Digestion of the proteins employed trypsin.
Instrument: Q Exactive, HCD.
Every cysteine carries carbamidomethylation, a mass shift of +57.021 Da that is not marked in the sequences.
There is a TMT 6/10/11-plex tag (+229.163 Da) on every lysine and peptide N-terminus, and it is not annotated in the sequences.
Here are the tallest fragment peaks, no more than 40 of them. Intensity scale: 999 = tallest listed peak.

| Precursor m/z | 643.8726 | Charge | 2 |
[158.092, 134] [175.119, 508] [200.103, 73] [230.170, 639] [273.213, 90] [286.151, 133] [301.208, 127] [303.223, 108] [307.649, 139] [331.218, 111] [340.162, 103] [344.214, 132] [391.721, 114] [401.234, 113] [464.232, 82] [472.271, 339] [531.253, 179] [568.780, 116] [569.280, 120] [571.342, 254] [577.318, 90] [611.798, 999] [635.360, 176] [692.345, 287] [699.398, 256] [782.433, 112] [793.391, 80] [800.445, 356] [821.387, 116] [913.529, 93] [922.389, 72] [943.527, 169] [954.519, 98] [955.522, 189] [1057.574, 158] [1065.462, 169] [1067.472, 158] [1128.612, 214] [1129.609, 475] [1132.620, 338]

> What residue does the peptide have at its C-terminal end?
Arginine [R].

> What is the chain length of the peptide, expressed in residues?
10 residues.

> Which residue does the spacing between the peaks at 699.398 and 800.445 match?
Gap 101.047: threonine (T), residue mass 101.048.

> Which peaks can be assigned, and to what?
175.119 (y1 +R) | 943.527 (y9) | 344.214 (b1 +N) | 401.234 (b2 +G) | 472.271 (b3 +A) | 571.342 (b4 +V) | 699.398 (b5 +Q) | 800.445 (b6 +T) | 913.529 (b7 +I) | 158.092 (y1-NH3) | 286.151 (y2-NH3) | 782.433 (b6-H2O) | 635.360 (precursor-NH3^2+) | 230.170 (tag ion)

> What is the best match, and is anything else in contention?
NGAVQTIAQR
Estimated probability: 99%
Alternative assignments: n/a

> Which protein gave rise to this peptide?
Small ribosomal subunit protein uS5m (MRPS5, P82675), residues 151 to 160.

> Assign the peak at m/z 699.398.
m/z 699.398 = b5; the first 5 residues (NGAVQ), charge 1+.

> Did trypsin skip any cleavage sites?
Zero.